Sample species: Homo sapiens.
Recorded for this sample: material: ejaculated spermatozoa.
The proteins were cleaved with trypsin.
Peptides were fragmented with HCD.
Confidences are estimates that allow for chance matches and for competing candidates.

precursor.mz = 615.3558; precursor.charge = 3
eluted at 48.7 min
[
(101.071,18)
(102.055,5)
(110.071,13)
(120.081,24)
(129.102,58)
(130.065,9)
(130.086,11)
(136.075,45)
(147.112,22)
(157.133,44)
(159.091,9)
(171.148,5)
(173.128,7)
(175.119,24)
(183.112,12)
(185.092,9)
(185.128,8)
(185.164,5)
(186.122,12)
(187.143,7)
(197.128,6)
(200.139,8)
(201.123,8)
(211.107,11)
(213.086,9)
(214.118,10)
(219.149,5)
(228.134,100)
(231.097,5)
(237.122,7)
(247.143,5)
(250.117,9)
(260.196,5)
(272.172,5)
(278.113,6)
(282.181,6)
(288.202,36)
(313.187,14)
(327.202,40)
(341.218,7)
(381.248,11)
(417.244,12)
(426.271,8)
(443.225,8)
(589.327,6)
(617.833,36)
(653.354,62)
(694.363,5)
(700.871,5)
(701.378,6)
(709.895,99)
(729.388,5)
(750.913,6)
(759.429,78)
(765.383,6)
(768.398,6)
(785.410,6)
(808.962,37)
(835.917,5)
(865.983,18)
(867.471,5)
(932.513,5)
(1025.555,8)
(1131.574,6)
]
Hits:
* INVVLAGGHVVPRDEIR: 0.99
PTMs: none
Elemental formula: C81H138N26O23
Bond coverage: 10 of 16
Protein: PAS domain-containing serine/threonine-protein kinase (PASK, Q96RG2)
Location: 439-455
Neutral mass: 1843.046 Da
Interpreted peaks: imm. E = 102.06; imm. H = 110.07; internal-LA-CO = 157.13; y1 = 175.12; internal-LA = 185.13; internal-NV-CO = 186.12; internal-VP = 197.13; a2 = 200.14; b2-NH3 = 211.11; internal-NV = 214.12; b2 = 228.13; y2 = 288.20; internal-NVV = 313.19; b3 = 327.20; internal-VLAG = 341.22; y3 = 417.24; b4 = 426.27; y10++ = 589.33; y11++ = 617.83; y12++ = 653.35; y13-NH3++ = 701.38; y13++ = 709.90; y14-NH3++ = 750.91; y14++ = 759.43; y6-NH3 = 768.40; y15++ = 808.96; y16++ = 865.98; y7-NH3 = 867.47